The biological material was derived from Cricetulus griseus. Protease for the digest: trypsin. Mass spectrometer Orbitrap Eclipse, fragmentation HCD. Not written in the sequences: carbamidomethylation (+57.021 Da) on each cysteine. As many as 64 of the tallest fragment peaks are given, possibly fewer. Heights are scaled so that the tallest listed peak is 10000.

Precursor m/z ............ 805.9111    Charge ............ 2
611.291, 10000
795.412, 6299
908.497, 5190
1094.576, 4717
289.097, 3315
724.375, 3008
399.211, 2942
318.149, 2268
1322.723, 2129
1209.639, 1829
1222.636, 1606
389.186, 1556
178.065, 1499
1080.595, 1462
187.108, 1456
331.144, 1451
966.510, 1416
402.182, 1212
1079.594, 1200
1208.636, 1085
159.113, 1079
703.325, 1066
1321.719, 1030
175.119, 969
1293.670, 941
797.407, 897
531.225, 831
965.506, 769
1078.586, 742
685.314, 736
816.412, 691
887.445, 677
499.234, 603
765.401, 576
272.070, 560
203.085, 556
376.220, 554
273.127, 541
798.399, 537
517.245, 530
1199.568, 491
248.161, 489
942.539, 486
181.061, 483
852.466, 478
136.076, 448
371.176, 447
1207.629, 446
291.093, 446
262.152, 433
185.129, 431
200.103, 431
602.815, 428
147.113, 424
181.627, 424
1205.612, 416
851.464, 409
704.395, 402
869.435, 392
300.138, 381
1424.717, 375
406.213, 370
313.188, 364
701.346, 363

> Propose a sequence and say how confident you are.
SVMAQWLAIPDHSR, probability 0.99

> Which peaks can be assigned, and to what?
m/z 159.11: a2
m/z 175.12: y1
m/z 185.13: internal-LA
m/z 187.11: b2
m/z 200.10: internal-AQ
m/z 203.09: internal-MA
m/z 262.15: y2
m/z 300.14: b3-H2O
m/z 318.15: b3
m/z 331.14: internal-MAQ
m/z 371.18: b4-H2O
m/z 389.19: b4
m/z 399.21: y3
m/z 499.23: b5-H2O
m/z 517.25: b5
m/z 602.82: y10-H2O(2+)
m/z 611.29: y5
m/z 685.31: b6-H2O
m/z 703.33: b6
m/z 724.38: y6
m/z 795.41: y7
m/z 798.40: b7-H2O
m/z 816.41: b7
m/z 869.44: b8-H2O
m/z 887.45: b8
m/z 908.50: y8
m/z 1094.58: y9
m/z 1205.61: y10-NH3
m/z 1222.64: y10
m/z 1293.67: y11
m/z 1424.72: y12
Probably co-isolated: CQLEINFNTLQTK (2+, m/z 804.91): y1 147.11, y2 248.16, b2 289.10, y3 376.22, b3 402.18, b4 531.23, y6 704.40, y7 851.46, y8 965.51, y9 1078.59, y10 1207.63